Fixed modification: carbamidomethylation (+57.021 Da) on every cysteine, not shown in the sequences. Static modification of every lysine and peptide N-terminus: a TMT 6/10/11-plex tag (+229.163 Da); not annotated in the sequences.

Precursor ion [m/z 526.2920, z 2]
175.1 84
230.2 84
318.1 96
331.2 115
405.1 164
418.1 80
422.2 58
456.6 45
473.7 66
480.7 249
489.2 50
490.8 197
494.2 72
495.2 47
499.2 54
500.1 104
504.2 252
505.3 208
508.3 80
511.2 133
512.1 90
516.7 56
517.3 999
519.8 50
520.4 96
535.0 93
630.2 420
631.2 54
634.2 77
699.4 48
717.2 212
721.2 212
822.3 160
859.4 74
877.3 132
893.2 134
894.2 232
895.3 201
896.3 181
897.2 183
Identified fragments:
y(1): 175.1
y(3): 422.2
y(4): 535.0
y(5): 634.2
y(6): 721.2
b(1): 331.2
b(2): 418.1
b(4): 630.2
b(5): 717.2
b(6): 877.3
y(3)-NH3: 405.1
b(3)-H2O: 499.2
b(5)-H2O: 699.4
b(6)-H2O: 859.4
a(3): 489.2
y(2)-NH3 or y(5)^2: 318.1
b(4) 13C: 631.2
Best match: TSVISCR
Est. probability: 99%
Not ruled out: nothing close
Chemical formula: C40[13C]4H79N12[15N]O14S
Error: -0.0 ppm
Intensity explained: 34%
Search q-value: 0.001
From protein: Transcriptional repressor NF-X1 (Nfx1, B1AY10)
Position in protein: 650-656
Species: Mus musculus
Stretches of unproven order: none

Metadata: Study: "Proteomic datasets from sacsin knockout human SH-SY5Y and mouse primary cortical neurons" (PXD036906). Sample source (organism): Mus musculus. The peptides come from proteins digested with trypsin. Fragment ions were generated by CID. Fragment masses are of low resolution, good to about 0.5 m/z.